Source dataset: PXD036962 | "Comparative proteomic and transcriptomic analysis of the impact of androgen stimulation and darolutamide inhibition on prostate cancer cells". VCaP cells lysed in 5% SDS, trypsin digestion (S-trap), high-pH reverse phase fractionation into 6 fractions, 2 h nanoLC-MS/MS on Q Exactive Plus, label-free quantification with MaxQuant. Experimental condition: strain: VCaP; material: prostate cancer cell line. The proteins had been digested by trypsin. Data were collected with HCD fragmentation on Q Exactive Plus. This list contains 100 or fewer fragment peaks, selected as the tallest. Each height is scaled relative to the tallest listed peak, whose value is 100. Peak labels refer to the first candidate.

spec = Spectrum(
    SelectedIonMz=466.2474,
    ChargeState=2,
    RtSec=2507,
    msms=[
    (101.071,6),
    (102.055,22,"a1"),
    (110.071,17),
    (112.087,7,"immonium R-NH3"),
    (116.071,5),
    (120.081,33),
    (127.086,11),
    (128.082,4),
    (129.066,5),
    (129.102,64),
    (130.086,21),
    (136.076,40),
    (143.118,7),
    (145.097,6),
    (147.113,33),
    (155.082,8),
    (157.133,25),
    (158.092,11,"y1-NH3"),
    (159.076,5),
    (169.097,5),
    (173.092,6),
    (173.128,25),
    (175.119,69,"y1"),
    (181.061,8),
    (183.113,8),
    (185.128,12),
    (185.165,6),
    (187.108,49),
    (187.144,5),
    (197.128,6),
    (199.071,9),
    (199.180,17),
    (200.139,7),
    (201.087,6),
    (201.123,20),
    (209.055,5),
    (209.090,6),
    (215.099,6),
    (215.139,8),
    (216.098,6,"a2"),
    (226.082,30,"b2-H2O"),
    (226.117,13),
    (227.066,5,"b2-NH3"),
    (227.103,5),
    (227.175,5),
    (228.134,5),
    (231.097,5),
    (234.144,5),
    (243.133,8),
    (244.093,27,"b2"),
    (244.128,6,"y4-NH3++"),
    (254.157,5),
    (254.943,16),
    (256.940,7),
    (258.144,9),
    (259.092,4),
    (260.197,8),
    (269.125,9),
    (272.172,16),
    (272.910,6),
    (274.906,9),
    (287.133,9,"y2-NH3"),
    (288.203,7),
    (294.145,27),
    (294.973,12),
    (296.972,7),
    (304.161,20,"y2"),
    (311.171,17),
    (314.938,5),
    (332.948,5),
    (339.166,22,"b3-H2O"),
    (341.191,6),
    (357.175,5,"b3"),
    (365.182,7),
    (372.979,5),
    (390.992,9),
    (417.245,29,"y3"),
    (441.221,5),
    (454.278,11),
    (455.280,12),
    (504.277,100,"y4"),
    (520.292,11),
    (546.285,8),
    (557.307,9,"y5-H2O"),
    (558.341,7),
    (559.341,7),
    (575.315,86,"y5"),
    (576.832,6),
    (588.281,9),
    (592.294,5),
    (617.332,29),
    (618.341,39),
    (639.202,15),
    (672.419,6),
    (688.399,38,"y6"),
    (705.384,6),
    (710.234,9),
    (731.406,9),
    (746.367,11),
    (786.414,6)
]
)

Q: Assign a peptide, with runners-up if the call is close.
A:
  ENLASLER (prob. 99%)

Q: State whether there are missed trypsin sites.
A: Zero.

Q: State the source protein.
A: MORF4 family associated protein 1 like 2 (MRFAP1L2, B2RBV5), residues 29 to 36.

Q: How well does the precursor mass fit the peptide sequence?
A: The expected m/z is 466.2458, making the error +3.4 ppm.

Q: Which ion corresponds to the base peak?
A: That's y4 at m/z 504.277, in other words the last 4 residues (SLER), charge 1+.